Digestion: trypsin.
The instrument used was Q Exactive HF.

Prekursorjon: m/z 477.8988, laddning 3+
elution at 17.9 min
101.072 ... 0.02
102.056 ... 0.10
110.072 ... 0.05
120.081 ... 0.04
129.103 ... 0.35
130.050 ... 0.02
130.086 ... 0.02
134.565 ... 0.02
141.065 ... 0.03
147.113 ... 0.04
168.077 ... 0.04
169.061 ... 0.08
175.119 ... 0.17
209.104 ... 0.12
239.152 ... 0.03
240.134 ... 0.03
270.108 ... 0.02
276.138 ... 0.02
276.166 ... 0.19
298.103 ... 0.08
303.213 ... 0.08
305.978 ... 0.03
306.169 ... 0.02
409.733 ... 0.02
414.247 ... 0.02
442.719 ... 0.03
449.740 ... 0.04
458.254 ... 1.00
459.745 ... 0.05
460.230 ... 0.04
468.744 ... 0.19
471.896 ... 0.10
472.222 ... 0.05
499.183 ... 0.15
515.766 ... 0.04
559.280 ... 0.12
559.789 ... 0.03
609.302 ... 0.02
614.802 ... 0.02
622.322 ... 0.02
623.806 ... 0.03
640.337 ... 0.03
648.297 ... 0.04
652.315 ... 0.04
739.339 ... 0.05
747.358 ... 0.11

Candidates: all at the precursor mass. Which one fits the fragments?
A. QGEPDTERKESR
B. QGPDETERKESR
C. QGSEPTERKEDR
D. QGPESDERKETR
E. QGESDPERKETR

Select E (QGESDPERKETR). b and y ions with a match: 4 for A, 3 for B, 4 for C, 5 for D and 7 for E.

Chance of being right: 99%
Assigned peaks: 101.072 = a1 | 102.056 = Imm-E | 168.077 = b2-H2O | 169.061 = b2-NH3 | 175.119 = y1 | 276.166 = y2 | 298.103 = b3-NH3 | 414.247 = int. ERK | 449.740 = y7-NH3 2+ | 458.254 = y7 2+ | 471.896 = precursor-H2O 3+ | 472.222 = precursor-NH3 3+ | 499.183 = b5-H2O | 515.766 = y8 2+ | 559.280 = y9 2+ | 614.802 = y10-H2O 2+ | 623.806 = y10 2+ | 640.337 = int. PERKE | 652.315 = y11 2+